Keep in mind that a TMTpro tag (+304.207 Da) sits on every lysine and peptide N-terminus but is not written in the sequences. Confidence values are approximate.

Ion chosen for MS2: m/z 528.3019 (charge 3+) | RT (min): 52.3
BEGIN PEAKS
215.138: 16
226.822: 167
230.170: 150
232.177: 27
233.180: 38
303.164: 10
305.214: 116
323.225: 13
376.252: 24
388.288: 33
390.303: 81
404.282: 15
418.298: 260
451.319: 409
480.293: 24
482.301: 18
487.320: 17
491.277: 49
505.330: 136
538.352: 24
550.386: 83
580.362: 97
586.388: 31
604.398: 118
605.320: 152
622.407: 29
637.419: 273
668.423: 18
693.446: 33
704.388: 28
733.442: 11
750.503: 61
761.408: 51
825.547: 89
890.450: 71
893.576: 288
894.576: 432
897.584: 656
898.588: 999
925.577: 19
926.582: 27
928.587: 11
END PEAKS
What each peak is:
451.319: y(1)
580.362: y(2)
693.446: y(3)
376.252: b(1)
491.277: b(2)
890.450: b(6)
305.214: cleaved tag
Rank 1: ADEGVNLEK
Match confidence: 90%
Modifications: only the fixed ones
Theoretical neutral mass: 1581.8859 Da
Cleavages seen: 5 of 8
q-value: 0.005
Protein match: Energy transducer TonB (AZI86_07500, A0A150WR26)
Residues: 107-115
Measured neutral mass: 1581.884 Da
Order not shown by the fragments: E3-N6

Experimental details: The biological source of the sample is Bdellovibrio bacteriovorus HD100. Experimental condition: strain: HD100 and K-12 MG1655; material: cell pellet; genotype: wild type; medium: Ca/HEPES buffer. Proteolysis was carried out with trypsin. Source instrument: Orbitrap Fusion Lumos.